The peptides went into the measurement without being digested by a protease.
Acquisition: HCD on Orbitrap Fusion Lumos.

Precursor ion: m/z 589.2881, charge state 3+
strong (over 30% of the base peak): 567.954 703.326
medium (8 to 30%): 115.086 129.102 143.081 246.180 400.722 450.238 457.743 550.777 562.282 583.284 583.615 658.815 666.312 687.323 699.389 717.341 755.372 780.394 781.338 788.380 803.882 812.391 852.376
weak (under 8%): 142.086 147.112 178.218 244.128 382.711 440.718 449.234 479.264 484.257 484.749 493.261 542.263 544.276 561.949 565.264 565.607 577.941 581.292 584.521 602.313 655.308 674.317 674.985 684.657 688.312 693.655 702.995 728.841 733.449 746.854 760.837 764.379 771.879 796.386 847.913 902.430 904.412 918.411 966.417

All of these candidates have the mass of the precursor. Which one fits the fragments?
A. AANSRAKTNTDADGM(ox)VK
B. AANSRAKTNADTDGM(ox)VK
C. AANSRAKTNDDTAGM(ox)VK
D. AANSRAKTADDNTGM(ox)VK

Candidate B. b and y ions matched: 16 for A, 20 for B, 15 for C and 13 for D.

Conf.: confident, 99%
Labelled peaks: [(147.11, "y1"), (246.18, "y2"), (450.24, "y4"), (565.26, "y5"), (666.31, "y6"), (781.34, "y7"), (852.38, "y8"), (966.42, "y9"), (755.37, "y14++"), (812.39, "y15++"), (847.91, "y16++"), (565.61, "y16+++"), (143.08, "b2"), (699.39, "b7"), (400.72, "b8++"), (457.74, "b9++"), (493.26, "b10++"), (550.78, "b11++"), (658.82, "b13++"), (687.32, "b14++"), (760.84, "b15++"), (129.10, "y1-H2O"), (602.31, "y6-CH4SO"), (717.34, "y7-CH4SO"), (788.38, "y8-CH4SO"), (746.85, "y14-NH3++"), (780.39, "y15-CH4SO++"), (803.88, "y15-NH3++"), (449.23, "b9-NH3++"), (484.26, "b10-H2O++"), (484.75, "b10-NH3++"), (542.26, "b11-NH3++"), (115.09, "a2"), (567.95, "parent-CH4SO+++"), (583.28, "parent-H2O+++"), (583.62, "parent-NH3+++")]